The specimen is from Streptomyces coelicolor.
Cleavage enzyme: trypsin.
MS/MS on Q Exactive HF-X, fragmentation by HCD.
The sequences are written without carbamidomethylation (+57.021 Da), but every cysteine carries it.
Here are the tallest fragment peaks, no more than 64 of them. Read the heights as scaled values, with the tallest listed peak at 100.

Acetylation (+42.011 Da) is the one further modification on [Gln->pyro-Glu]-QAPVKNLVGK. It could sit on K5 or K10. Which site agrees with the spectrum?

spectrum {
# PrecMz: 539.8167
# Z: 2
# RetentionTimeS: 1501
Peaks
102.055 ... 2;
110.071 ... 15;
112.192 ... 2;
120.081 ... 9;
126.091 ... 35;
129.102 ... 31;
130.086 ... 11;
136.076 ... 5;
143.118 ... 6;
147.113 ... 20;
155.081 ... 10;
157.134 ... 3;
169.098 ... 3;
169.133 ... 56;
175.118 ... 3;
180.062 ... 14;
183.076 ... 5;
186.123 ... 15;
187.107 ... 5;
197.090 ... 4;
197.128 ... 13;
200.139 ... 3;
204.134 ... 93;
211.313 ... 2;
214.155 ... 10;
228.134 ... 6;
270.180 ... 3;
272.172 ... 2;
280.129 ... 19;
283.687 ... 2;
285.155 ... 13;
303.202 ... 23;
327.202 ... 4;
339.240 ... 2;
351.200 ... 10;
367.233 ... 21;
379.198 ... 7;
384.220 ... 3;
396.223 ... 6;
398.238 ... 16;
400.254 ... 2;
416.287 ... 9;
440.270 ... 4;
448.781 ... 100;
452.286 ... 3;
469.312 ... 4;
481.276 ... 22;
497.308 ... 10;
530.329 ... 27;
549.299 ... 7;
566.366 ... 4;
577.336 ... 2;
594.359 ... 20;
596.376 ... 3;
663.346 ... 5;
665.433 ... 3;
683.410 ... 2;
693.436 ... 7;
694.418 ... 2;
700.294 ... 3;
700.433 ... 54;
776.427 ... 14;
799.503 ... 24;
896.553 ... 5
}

The site turns out to be K5: [Gln->pyro-Glu]-QAPVK[Acetyl]NLVGK. For y(2) at 204.134, y(3) at 303.202 and y(5) at 530.329, K5 gives a match and placement on K10 gives none.

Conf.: confident
Interpreted peaks: {"y(1)": 147.113, "y(2)": 204.134, "y(3)": 303.202, "y(4)": 416.287, "y(5)": 530.329, "y(6)": 700.433, "y(7)": 799.503, "y(7)++": 400.254, "y(8)": 896.553, "y(8)++": 448.781, "b(2)": 183.076, "b(3)": 280.129, "b(4)": 379.198, "b(5)": 549.299, "b(6)": 663.346, "b(7)": 776.427, "y(1)-H2O": 129.102, "y(1)-NH3": 130.086, "y(2)-H2O": 186.123, "y(2)-NH3": 187.107, "y(6)-NH3": 683.410, "y(8)-NH3++": 440.270, "a(2)": 155.081, "a(4)": 351.200, "int. AP": 169.098, "int. PV-CO": 169.133, "int. PV": 197.128, "int. NL-CO": 200.139, "int. NL": 228.134, "int. VK[Acetyl]": 270.180, "int. K[Acetyl]N": 285.155, "int. NLV": 327.202, "int. PVK[Acetyl]": 367.233, "int. K[Acetyl]NL": 398.238, "int. PVK[Acetyl]N": 481.276, "int. VK[Acetyl]NL": 497.308, "int. PVK[Acetyl]NL": 594.359, "K(ac)-NH3 immonium": 126.091, "K(ac) immonium": 143.118}